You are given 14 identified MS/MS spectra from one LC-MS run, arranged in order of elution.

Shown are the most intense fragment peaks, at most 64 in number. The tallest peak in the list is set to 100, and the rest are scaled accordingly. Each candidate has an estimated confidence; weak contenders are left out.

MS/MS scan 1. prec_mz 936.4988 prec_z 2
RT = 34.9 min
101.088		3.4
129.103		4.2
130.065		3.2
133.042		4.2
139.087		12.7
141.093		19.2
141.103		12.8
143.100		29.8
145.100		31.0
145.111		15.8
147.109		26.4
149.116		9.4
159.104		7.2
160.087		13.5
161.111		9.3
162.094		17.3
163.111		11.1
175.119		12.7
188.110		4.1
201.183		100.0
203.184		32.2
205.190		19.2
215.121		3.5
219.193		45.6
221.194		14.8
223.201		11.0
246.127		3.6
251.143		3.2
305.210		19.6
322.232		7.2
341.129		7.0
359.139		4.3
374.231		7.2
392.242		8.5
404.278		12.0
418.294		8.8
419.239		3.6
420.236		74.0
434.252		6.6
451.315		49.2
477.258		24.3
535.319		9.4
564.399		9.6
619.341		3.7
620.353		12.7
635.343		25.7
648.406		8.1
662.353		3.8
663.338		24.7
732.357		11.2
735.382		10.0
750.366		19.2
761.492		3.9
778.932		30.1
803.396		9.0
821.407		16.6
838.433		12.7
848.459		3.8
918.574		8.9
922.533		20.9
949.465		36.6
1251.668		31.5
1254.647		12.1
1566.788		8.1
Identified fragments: 451.32: y1 +K[iTRAQ8plex] | 564.40: y2 +I | 922.53: y5 +PTC[Carbamidomethyl] | 420.24: b1 +[iTRAQ8plex]-D | 477.26: b2 +G | 663.34: b3 +W | 750.37: b4 +S | 821.41: b5 +A | 949.47: b6 +Q | 732.36: b4-H2O | 803.40: b5-H2O | 392.24: a1 | 635.34: a3 | 359.14: int(PTC[Carbamidomethyl]) | 133.04: C(cam) immonium | 305.21: cleaved tag
Best hit: [iTRAQ8plex]-DGWSAQPTC[Carbamidomethyl]IK[iTRAQ8plex] via the M+1 peak 99%
Modifications: an iTRAQ 8-plex tag on the N-terminus, carbamidomethylation on C9 and an iTRAQ 8-plex tag on K11
Calculated mass: 1869.9868 Da
Matched intensity: 34%
Backbone bonds with an ion: 8 of 10
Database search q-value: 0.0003
Order not shown by the fragments: P7-C9

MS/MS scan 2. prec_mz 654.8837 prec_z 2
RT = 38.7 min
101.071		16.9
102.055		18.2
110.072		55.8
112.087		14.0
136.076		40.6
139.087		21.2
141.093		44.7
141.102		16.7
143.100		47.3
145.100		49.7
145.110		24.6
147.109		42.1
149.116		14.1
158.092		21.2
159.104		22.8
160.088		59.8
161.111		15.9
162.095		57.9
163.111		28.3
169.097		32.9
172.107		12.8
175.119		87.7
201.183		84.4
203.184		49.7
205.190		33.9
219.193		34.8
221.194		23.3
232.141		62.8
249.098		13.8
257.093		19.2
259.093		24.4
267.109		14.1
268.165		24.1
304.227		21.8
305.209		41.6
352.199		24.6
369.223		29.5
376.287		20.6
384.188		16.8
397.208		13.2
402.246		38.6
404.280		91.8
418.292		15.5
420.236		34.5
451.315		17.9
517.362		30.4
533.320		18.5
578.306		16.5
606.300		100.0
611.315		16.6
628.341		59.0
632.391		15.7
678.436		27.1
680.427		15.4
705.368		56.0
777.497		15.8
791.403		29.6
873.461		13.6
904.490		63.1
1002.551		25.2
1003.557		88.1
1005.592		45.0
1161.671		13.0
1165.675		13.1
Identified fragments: 175.12: y1 +R | 232.14: y2 +G | 628.34: y6 | 791.40: y7 +Y | 904.49: y8 +I | 404.28: b1 +[iTRAQ8plex]-V | 517.36: b2 +I | 680.43: b3 +Y | 158.09: y1-NH3 | 611.32: y6-NH3 | 376.29: a1 | 268.17: int(PAV) | 397.21: int(PAVE) | 102.06: E immonium | 112.09: R-NH3 immonium | 136.08: Y immonium
Best hit: [iTRAQ8plex]-VIYPAVEGR via the M+1 peak 99%
Modifications: an iTRAQ 8-plex tag on the N-terminus
Calculated mass: 1306.7552 Da
Matched intensity: 28%
Backbone bonds with an ion: 5 of 8
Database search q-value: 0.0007
Order not shown by the fragments: P4-E7

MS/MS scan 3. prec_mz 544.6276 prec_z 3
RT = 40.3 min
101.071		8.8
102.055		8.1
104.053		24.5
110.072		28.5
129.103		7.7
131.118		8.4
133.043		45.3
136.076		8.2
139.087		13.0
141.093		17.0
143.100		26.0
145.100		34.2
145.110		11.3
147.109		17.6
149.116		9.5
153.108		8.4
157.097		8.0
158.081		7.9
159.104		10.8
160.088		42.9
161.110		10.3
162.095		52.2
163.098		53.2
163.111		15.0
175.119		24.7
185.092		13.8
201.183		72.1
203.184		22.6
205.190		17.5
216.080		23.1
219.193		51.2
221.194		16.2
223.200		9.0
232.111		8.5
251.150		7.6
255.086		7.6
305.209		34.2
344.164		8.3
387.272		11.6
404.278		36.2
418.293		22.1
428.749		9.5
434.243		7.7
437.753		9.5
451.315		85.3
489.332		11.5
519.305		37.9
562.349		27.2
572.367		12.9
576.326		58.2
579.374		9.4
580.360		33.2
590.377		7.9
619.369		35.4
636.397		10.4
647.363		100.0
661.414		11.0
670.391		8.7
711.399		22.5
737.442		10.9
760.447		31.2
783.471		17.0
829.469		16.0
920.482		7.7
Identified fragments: 451.32: y1 +K[iTRAQ8plex] | 580.36: y2 +E | 711.40: y3 +M | 404.28: b1 +[iTRAQ8plex]-V | 519.31: b2 +D | 576.33: b3 +G | 647.36: b4 +A | 760.45: b5 +L | 920.48: b6 +C[Carbamidomethyl] | 562.35: y2-H2O | 619.37: a4 | 102.06: E immonium | 104.05: M immonium | 133.04: C(cam) immonium | 305.21: cleaved tag
Best hit: [iTRAQ8plex]-VDGALC[Carbamidomethyl]MEK[iTRAQ8plex] via the M+1 peak 99%
Modifications: an iTRAQ 8-plex tag on the N-terminus, carbamidomethylation on C6 and an iTRAQ 8-plex tag on K9
Calculated mass: 1629.8680 Da
Matched intensity: 41%
Backbone bonds with an ion: 8 of 8
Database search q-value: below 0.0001
Order not shown by the fragments: none

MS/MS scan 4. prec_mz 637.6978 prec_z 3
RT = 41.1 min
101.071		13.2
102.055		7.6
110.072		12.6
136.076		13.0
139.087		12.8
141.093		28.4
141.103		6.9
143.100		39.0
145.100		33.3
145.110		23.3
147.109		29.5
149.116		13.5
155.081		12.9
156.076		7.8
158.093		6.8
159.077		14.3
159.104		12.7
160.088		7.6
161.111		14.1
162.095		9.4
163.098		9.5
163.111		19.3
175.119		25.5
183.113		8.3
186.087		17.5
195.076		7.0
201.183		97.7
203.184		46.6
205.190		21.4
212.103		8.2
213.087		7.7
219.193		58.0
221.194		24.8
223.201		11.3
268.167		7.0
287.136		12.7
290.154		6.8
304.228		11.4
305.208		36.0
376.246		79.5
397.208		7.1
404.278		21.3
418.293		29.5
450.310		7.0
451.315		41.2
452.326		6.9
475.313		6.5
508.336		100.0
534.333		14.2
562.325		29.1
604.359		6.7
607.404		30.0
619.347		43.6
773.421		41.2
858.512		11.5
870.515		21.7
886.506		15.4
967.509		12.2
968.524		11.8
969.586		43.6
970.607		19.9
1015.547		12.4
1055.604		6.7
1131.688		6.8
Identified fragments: 451.32: y1 +K[iTRAQ8plex] | 508.34: y2 +G | 607.40: y3 +V | 376.25: b1 +[iTRAQ8plex]-A | 562.33: b2 +W | 619.35: b3 +G | 773.42: b5 +PG | 886.51: b6 +L | 1015.55: b7 +E | 534.33: a2 | 858.51: a6 | 212.10: int(GPG) | 397.21: int(PGLE) | 101.07: Q immonium | 102.06: E immonium | 305.21: cleaved tag
Best hit: [iTRAQ8plex]-AWGPGLETGQVGK[iTRAQ8plex] via the M+3 peak 98%
Modifications: an iTRAQ 8-plex tag on the N-terminus and an iTRAQ 8-plex tag on K13
Calculated mass: 1907.0726 Da
Matched intensity: 35%
Backbone bonds with an ion: 9 of 12
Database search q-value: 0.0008
Order not shown by the fragments: P4-G5, T8-Q10

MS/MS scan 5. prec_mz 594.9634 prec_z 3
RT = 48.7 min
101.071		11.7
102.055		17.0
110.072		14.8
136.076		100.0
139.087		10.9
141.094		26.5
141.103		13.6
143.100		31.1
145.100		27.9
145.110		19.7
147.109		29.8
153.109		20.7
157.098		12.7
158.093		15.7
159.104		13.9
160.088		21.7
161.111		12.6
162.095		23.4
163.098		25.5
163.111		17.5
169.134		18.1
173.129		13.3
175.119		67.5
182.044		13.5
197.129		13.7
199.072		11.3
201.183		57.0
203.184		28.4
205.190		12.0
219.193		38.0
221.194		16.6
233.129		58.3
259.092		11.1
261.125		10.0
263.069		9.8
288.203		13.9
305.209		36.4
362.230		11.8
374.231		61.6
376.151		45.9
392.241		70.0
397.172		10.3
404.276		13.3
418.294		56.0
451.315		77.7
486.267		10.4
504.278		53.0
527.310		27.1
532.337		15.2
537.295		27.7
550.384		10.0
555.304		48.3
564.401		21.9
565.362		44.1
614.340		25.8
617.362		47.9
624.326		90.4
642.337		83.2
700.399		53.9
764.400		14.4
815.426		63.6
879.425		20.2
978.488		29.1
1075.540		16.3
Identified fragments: 175.12: y1 +R | 288.20: y2 +I | 504.28: y4 +ES | 617.36: y5 +L | 764.40: y6 +M[Oxidation] | 879.43: y7 +D | 392.24: b1 +[iTRAQ8plex]-S | 555.30: b2 +Y | 642.34: b3 +S | 158.09: y1-NH3 | 486.27: y4-H2O | 700.40: y6-CH4SO | 815.43: y7-CH4SO | 978.49: y8-CH4SO | 1075.54: y9-CH4SO | 537.30: b2-H2O | 624.33: b3-H2O | 527.31: a2 | 614.34: a3 | 376.15: int(PYD) | 102.06: E immonium | 136.08: Y immonium
Best hit: [iTRAQ8plex]-SYSPYDM[Oxidation]LESIR via the M+2 peak 99%
Modifications: an iTRAQ 8-plex tag on the N-terminus and oxidation on M7
Calculated mass: 1779.8656 Da
Matched intensity: 48%
Backbone bonds with an ion: 9 of 11
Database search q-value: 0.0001
Order not shown by the fragments: P4-Y5, E9-S10

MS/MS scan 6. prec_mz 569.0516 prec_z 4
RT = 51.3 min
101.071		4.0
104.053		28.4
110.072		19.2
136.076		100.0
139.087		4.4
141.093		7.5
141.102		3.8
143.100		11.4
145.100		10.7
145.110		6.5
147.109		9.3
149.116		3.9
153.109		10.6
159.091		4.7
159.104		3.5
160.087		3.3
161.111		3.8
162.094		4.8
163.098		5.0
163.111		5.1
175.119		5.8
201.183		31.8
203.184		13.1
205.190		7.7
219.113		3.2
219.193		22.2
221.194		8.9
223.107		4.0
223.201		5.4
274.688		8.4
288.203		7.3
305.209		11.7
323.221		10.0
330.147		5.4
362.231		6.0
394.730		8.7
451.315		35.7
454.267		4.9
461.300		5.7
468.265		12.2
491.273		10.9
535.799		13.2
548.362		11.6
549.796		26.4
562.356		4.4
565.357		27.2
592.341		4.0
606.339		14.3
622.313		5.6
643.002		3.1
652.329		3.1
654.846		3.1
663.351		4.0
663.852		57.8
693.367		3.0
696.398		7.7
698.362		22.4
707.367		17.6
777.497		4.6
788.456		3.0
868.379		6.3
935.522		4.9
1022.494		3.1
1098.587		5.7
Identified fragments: 451.32: y1 +K[iTRAQ8plex] | 565.36: y2 +N | 696.40: y3 +M | 562.36: b2 +[iTRAQ8plex]-TR | 788.46: b4 +PE | 394.73: b4++ | 935.52: b5 +F | 468.27: b5++ | 1098.59: b6 +Y | 549.80: b6++ | 606.34: b7++ +L | 663.85: b8++ +N[Deamidated] | 707.37: b9++ +S | 654.85: b8-H2O++ | 698.36: b9-H2O++ | 104.05: M immonium | 136.08: Y immonium
Best hit: [iTRAQ8plex]-TRPEFYLN[Deamidated]SYMNK[iTRAQ8plex] via the M+1 peak 90%
Modifications: an iTRAQ 8-plex tag on the N-terminus, deamidation on N8 and an iTRAQ 8-plex tag on K13
Calculated mass: 2271.1819 Da
Matched intensity: 52%
Backbone bonds with an ion: 10 of 12
Order not shown by the fragments: T1-R2, P3-E4

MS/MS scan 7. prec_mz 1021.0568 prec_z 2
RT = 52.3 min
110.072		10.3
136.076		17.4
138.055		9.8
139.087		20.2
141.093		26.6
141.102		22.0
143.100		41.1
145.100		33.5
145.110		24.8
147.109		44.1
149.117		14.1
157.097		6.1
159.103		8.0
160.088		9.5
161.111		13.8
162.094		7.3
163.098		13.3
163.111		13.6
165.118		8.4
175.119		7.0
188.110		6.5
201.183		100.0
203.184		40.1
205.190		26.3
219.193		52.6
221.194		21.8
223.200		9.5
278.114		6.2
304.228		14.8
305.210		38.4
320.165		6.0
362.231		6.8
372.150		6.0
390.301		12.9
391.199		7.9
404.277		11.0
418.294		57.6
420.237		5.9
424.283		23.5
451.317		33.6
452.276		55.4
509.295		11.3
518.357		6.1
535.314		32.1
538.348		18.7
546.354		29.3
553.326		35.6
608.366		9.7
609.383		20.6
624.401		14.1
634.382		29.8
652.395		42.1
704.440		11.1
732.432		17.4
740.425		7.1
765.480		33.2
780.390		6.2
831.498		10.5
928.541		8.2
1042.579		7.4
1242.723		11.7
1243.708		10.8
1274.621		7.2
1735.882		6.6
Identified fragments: 451.32: y1 +K[iTRAQ8plex] | 538.35: y2 +S | 609.38: y3 +A | 740.43: y4 +M | 1274.62: y8 | 452.28: b1 +[iTRAQ8plex]-F | 553.33: b2 +T | 652.40: b3 +V | 765.48: b4 +I | 928.54: b5 +Y | 1042.58: b6 +N | 535.31: b2-H2O | 634.38: b3-H2O | 424.28: a1 | 624.40: a3 | 372.15: int(NEQ) | 391.20: int(IYN) | 136.08: Y immonium | 305.21: cleaved tag
Best hit: [iTRAQ8plex]-FTVIYNEQMASK[iTRAQ8plex] via the M+2 peak 99%
Modifications: an iTRAQ 8-plex tag on the N-terminus and an iTRAQ 8-plex tag on K12
Calculated mass: 2038.1019 Da
Matched intensity: 34%
Backbone bonds with an ion: 10 of 11
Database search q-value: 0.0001
Order not shown by the fragments: E7-Q8

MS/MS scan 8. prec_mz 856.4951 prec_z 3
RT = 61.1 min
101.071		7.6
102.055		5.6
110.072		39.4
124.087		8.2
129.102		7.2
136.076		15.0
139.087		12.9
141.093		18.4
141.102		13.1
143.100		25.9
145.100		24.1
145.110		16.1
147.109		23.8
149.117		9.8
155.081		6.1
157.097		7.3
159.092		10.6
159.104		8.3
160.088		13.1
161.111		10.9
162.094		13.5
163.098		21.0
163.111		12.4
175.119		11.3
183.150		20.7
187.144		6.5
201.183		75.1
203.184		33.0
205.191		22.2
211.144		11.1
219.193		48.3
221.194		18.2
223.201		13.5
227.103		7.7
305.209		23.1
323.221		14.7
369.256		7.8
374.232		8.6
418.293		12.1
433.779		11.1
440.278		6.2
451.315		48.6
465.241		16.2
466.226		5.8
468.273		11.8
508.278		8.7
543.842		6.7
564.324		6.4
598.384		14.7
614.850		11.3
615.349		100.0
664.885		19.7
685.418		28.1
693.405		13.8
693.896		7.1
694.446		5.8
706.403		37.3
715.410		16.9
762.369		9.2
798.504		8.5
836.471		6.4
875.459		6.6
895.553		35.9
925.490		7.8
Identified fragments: 451.32: y1 +K[iTRAQ8plex] | 598.38: y2 +F | 685.42: y3 +S | 798.50: y4 +L | 895.55: y5 +P | 369.26: b1++ +[iTRAQ8plex]-K[iTRAQ8plex] | 433.78: b2++ +E | 615.35: b5++ +TFD | 664.89: b6++ +V | 715.41: b7++ +T | 836.47: b9++ +LE | 706.40: b7-H2O++ | 102.06: E immonium | 305.21: cleaved tag
Best hit: [iTRAQ8plex]-K[iTRAQ8plex]ETFDVTLEPLSFK[iTRAQ8plex] via the M+1 peak 99%
Modifications: an iTRAQ 8-plex tag on the N-terminus, an iTRAQ 8-plex tag on K1 and an iTRAQ 8-plex tag on K14
Calculated mass: 2565.4822 Da
Matched intensity: 33%
Backbone bonds with an ion: 10 of 13
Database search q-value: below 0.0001
Order not shown by the fragments: T3-D5, L8-E9

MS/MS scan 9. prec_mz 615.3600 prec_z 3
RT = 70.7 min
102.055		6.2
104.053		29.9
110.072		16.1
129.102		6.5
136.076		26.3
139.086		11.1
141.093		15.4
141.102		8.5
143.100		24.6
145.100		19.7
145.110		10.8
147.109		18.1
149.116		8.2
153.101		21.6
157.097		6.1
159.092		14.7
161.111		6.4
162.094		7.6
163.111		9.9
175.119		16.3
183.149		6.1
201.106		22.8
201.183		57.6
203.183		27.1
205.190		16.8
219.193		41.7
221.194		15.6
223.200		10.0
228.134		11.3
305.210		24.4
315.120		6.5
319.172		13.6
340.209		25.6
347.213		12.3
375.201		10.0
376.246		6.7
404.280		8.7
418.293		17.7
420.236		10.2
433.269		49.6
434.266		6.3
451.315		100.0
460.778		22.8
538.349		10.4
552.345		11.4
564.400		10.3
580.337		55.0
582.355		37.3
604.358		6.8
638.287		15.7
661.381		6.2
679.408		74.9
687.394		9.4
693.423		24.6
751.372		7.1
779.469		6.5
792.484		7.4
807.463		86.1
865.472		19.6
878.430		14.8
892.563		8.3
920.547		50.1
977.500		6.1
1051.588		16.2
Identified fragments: 451.32: y1 +K[iTRAQ8plex] | 582.36: y2 +M | 679.41: y3 +P | 340.21: y3++ | 792.48: y4 +L | 433.27: b1 +[iTRAQ8plex]-Q | 580.34: b2 +F | 693.42: b3 +I | 807.46: b4 +N | 920.55: b5 +L | 1051.59: b6 +M | 552.35: a2 | 779.47: a4 | 228.13: int(IN) | 375.20: int(FIN) | 104.05: M immonium | 305.21: cleaved tag
Best hit: [iTRAQ8plex]-QFINLMLPMK[iTRAQ8plex] via the M+1 peak 99%
Modifications: an iTRAQ 8-plex tag on the N-terminus and an iTRAQ 8-plex tag on K10
Calculated mass: 1842.0721 Da
Matched intensity: 48%
Backbone bonds with an ion: 9 of 9
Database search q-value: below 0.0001
Order not shown by the fragments: none

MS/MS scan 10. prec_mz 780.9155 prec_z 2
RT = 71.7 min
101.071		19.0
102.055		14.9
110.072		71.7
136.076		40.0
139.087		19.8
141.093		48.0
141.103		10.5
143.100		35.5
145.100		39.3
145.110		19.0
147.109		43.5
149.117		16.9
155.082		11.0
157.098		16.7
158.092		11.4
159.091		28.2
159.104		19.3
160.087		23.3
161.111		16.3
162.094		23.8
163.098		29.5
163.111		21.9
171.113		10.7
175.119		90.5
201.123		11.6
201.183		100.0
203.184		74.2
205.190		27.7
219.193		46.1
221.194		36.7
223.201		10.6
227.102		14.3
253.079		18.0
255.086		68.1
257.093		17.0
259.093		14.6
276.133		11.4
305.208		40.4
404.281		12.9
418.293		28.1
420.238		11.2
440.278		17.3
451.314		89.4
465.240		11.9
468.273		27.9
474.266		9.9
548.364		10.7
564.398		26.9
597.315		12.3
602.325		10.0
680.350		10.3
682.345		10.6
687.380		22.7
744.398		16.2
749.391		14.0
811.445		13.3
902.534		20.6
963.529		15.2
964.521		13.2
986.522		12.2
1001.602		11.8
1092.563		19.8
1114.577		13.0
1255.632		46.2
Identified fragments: 175.12: y1 +R | 474.27: y4 +ALD | 602.33: y5 +Q | 749.39: y6 +F | 963.53: y8 +TL | 1092.56: y9 +E | 468.27: b1 +[iTRAQ8plex]-Y | 597.32: b2 +E | 811.45: b4 +TL | 158.09: y1-NH3 | 680.35: b3-H2O | 440.28: a1 | 101.07: Q immonium | 102.06: E immonium | 136.08: Y immonium
Best hit: [iTRAQ8plex]-YETLFQALDR via the M+1 peak 90%
Modifications: an iTRAQ 8-plex tag on the N-terminus
Calculated mass: 1558.8298 Da
Matched intensity: 19%
Backbone bonds with an ion: 6 of 9
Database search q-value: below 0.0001
Order not shown by the fragments: T3-L4, A7-D9

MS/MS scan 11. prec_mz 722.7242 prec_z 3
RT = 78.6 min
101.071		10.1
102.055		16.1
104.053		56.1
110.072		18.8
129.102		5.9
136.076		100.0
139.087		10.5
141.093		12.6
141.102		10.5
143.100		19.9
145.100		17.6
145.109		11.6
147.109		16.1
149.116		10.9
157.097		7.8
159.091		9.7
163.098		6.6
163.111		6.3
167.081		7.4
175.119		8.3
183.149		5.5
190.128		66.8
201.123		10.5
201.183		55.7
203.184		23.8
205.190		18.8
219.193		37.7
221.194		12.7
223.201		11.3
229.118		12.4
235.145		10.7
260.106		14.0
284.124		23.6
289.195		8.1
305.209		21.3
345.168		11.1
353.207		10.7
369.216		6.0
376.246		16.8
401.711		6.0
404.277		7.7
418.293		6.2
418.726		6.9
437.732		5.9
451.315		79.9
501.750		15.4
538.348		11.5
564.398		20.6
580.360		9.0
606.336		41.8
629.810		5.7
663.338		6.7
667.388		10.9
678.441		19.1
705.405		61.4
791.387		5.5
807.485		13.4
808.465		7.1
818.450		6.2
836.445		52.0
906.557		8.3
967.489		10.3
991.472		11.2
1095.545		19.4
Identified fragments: 451.32: y1 +K[iTRAQ8plex] | 564.40: y2 +L | 678.44: y3 +N | 807.49: y4 +E | 906.56: y5 +V | 376.25: b1 +[iTRAQ8plex]-A | 606.34: b3 +TE | 705.41: b4 +V | 836.45: b5 +M | 967.49: b6 +M | 1095.55: b7 +Q | 201.12: int(EV-CO) | 229.12: int(EV) | 260.11: int(MQ) | 101.07: Q immonium | 102.06: E immonium | 104.05: M immonium | 136.08: Y immonium | 305.21: cleaved tag
Best hit: [iTRAQ8plex]-ATEVMMQYVENLK[iTRAQ8plex] via the M+2 peak 99%
Modifications: an iTRAQ 8-plex tag on the N-terminus and an iTRAQ 8-plex tag on K13
Calculated mass: 2163.1529 Da
Matched intensity: 49%
Backbone bonds with an ion: 11 of 12
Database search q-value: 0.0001
Order not shown by the fragments: T2-E3

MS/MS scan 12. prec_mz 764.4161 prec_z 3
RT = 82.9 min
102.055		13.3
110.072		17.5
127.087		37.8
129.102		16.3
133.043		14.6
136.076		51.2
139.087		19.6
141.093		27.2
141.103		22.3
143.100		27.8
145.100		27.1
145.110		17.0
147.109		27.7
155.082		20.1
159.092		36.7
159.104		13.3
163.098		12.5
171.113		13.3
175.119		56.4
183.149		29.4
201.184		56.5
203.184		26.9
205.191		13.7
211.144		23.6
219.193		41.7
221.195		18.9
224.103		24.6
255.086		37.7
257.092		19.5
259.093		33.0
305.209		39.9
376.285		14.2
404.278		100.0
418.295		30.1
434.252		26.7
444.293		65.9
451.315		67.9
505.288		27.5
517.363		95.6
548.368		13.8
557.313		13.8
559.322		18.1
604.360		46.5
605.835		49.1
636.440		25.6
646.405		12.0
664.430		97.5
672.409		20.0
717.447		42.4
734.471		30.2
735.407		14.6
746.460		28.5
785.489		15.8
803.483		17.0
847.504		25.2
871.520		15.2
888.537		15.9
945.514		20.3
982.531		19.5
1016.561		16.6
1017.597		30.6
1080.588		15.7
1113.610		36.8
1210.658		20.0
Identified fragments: 175.12: y1 +R | 444.29: y4 +GLV | 559.32: y5 +D | 672.41: y6 +L | 785.49: y7 +L | 945.51: y8 +C[Carbamidomethyl] | 1016.56: y9 +A | 1113.61: y10 +P | 557.31: y10++ | 1210.66: y11 +P | 605.84: y11++ | 404.28: b1 +[iTRAQ8plex]-V | 517.36: b2 +L | 664.43: b3 +F | 376.29: a1 | 636.44: a3 | 133.04: C(cam) immonium
Best hit: [iTRAQ8plex]-VLFPGC[Carbamidomethyl]TPPAC[Carbamidomethyl]LLDGLVR via the M+2 peak 99%
Modifications: an iTRAQ 8-plex tag on the N-terminus, carbamidomethylation on C6 and carbamidomethylation on C11
Calculated mass: 2288.2328 Da
Matched intensity: 35%
Backbone bonds with an ion: 12 of 17
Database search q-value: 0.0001
Order not shown by the fragments: P4-T7, G15-V17

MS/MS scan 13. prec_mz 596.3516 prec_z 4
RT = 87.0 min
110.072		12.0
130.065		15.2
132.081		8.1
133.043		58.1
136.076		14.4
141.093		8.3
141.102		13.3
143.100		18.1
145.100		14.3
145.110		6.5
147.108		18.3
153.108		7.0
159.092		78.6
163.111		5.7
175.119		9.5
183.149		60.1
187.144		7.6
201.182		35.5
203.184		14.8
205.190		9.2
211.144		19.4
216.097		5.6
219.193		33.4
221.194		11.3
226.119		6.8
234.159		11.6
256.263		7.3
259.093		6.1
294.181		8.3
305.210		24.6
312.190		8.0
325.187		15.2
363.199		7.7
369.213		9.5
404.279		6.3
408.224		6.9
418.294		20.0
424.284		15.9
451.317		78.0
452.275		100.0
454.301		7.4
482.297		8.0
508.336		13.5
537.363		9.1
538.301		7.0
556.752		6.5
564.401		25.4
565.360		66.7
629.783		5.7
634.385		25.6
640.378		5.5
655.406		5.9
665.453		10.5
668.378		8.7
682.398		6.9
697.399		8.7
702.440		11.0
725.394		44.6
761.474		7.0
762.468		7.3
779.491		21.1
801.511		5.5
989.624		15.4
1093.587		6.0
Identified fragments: 451.32: y1 +K[iTRAQ8plex] | 564.40: y2 +L | 665.45: y3 +T | 779.49: y4 +N | 989.62: y6 +PI | 452.28: b1 +[iTRAQ8plex]-F | 565.36: b2 +I | 725.39: b3 +C[Carbamidomethyl] | 1093.59: b7 | 761.47: y4-H2O | 762.47: y4-NH3 | 424.28: a1 | 537.36: a2 | 697.40: a3 | 183.15: int(PL-CO) | 211.14: int(PL) | 216.10: int(NT) | 294.18: int(PLT-H2O) | 312.19: int(PLT) | 325.19: int(PIN) | 369.21: int(PLTG) | 482.30: int(PLTGL) | 668.38: int(PLTGLW) | 133.04: C(cam) immonium | 159.09: W immonium | 305.21: cleaved tag
Best hit: [iTRAQ8plex]-FIC[Carbamidomethyl]PLTGLWPINTLK[iTRAQ8plex] via the M+1 peak 99%
Modifications: an iTRAQ 8-plex tag on the N-terminus, carbamidomethylation on C3 and an iTRAQ 8-plex tag on K15
Calculated mass: 2380.3802 Da
Matched intensity: 62%
Backbone bonds with an ion: 9 of 14
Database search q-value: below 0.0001
Order not shown by the fragments: P4-G7, L8-W9, P10-I11

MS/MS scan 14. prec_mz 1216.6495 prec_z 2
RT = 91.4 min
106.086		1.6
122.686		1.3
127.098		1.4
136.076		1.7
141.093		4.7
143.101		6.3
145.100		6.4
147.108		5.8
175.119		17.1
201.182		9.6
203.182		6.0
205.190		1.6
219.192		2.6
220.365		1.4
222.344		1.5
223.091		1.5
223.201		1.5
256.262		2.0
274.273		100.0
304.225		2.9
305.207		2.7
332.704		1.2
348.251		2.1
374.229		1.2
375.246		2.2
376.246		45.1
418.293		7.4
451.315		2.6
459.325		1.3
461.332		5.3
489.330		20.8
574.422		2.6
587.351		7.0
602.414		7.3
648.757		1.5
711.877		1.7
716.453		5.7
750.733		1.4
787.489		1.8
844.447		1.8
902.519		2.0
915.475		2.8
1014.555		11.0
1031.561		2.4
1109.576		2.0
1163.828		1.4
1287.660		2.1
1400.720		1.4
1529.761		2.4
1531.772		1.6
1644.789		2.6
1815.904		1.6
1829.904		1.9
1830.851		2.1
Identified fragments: 175.12: y1 +R | 587.35: y5 | 844.45: y8 +GAE | 915.48: y9 +A | 1014.56: y10 +V | 1287.66: y13 +ASD | 1400.72: y14 +L | 1529.76: y15 +E | 1644.79: y16 +D | 1829.90: y18 +NA | 376.25: b1 +[iTRAQ8plex]-A | 489.33: b2 +L | 602.41: b3 +I | 716.45: b4 +N | 787.49: b5 +A | 902.52: b6 +D | 1031.56: b7 +E | 348.25: a1 | 461.33: a2 | 574.42: a3
Best hit: [iTRAQ8plex]-ALINADELASDVAGAEALLDR via the M+1 peak 99%
Modifications: an iTRAQ 8-plex tag on the N-terminus
Calculated mass: 2430.2909 Da
Matched intensity: 43%
Backbone bonds with an ion: 13 of 20
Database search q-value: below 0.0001
Order not shown by the fragments: A9-D11, G14-E16, A17-D20

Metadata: Species of origin: Homo sapiens. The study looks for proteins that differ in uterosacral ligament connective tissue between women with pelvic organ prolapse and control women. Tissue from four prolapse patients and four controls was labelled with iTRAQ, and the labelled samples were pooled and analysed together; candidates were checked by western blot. Sample details: material: uterosacral ligament connective tissue. The proteins were cleaved with trypsin. Tandem mass spectra were obtained on Q Exactive.